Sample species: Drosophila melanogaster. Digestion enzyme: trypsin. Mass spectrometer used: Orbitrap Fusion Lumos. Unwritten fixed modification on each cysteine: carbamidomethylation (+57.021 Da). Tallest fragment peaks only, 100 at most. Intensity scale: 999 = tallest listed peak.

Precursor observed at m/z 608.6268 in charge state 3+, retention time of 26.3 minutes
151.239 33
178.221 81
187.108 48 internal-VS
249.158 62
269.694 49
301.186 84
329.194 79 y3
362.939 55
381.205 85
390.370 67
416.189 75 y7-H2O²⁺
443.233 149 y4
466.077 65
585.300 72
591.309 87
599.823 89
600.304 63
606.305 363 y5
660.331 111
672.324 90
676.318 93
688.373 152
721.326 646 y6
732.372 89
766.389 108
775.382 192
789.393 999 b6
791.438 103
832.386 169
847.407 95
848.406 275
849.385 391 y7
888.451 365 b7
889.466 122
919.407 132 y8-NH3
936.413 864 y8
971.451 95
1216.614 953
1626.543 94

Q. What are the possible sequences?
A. IFRQDEVSQDYNGPR (99%)

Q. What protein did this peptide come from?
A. Protein disulfide-isomerase (Q9TWZ1), residues 103 to 117; number of other genes with the same peptide: 1.

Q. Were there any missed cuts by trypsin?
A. 1 in total, after R3.

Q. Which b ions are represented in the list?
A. b6 and b7.

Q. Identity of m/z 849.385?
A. Ion y7 is the peak at m/z 849.385: the last 7 residues (QDYNGPR), charge 1+.